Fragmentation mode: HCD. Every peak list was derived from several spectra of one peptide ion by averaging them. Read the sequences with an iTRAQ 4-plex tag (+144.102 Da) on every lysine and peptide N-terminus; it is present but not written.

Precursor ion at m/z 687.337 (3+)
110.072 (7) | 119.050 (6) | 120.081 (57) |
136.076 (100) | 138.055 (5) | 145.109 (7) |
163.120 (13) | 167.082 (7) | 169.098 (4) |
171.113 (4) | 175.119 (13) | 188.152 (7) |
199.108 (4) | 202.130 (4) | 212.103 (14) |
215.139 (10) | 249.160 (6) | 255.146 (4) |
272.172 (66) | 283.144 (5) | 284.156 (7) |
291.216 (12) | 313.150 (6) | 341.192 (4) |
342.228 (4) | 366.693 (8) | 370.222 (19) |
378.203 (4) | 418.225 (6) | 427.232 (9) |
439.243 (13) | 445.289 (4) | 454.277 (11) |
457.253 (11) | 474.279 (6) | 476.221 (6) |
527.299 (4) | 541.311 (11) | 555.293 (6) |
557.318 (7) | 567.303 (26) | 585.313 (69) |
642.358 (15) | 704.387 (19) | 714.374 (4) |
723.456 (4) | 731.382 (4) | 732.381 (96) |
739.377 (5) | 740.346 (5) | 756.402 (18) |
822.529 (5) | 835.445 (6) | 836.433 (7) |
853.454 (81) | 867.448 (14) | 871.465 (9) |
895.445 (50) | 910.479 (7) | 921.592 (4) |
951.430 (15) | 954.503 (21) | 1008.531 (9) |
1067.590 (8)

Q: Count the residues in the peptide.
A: The peptide is 17 residues long.

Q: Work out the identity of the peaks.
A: 120.08 [F immonium]; 136.08 [Y immonium]; 145.11 [intact tag]; 169.10 [internal-PA]; 171.11 [internal-TP-CO]; 175.12 [y(1)+]; 199.11 [internal-TP]; 202.13 [b(1)+]; 212.10 [internal-PN]; 215.14 [internal-IT]; 255.15 [y(2)-NH3+]; 272.17 [y(2)+]; 313.15 [internal-TPN]; 341.19 [y(3)-H3PO4+]; 342.23 [a(3)+]; 370.22 [b(3)+]; 378.20 [internal-YIT]; 427.23 [y(8)-H3PO4++]; 439.24 [b(4)-H2O+]; 454.28 [y(4)-H3PO4+]; 457.25 [b(4)+]; 476.22 [y(8)++]; 541.31 [y(5)-H3PO4+]; 557.32 [a(5)+]; 567.30 [b(5)-H2O+]; 585.31 [b(5)+]; 642.36 [y(6)-H3PO4+]; 704.39 [a(6)+]; 714.37 [b(6)-H2O+]; 732.38 [b(6)+]; 756.40 [y(7)-H3PO4+]; 853.45 [y(8)-H3PO4+]; 867.45 [a(7)+]; 895.45 [b(7)+]; 951.43 [y(8)+]; 954.50 [y(9)-H3PO4+]; 1008.53 [b(8)+]; 1067.59 [y(10)-H3PO4+]

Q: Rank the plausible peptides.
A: GPASQFYITPNTSLS[Phospho]PR (near certain)

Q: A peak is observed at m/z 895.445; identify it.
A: m/z 895.445 is b(7)+: the first 7 residues (GPASQFY), charge 1+.